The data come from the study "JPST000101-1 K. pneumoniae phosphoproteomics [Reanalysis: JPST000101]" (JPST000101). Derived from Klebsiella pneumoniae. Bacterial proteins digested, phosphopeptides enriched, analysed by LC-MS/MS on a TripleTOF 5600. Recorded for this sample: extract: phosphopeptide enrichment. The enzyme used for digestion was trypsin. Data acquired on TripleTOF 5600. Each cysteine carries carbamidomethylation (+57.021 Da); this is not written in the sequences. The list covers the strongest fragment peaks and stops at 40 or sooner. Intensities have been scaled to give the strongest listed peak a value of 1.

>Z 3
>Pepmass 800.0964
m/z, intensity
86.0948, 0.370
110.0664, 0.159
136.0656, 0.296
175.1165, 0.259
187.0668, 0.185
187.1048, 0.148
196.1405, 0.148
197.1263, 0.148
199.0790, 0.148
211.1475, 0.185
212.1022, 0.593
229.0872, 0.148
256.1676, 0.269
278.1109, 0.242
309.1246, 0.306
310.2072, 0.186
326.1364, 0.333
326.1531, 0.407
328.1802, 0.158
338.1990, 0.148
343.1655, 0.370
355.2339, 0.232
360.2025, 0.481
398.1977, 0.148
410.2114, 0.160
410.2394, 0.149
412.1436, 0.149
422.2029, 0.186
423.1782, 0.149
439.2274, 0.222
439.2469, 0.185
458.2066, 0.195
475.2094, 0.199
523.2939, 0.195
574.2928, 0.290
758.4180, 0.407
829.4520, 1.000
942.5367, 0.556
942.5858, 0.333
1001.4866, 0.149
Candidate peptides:
* QLLANYESVPNNIIAAIVDANR: 0.90
Modified residues: none
Molecular formula: C105H172N30O34
Calculated monoisotopic mass: 2397.2652 Da
Intensity explained: 44%
Peak annotations: {"y1": 175.1165, "y3": 360.2025, "y5": 574.2928, "y7": 758.4180, "y8": 829.4520, "y9": 942.5367, "b3": 355.2339, "y4-NH3": 458.2066, "b5-NH3": 523.2939, "b9-NH3": 1001.4866, "int. IAA": 256.1676, "int. PNNI": 439.2274, "imm L/I": 86.0948}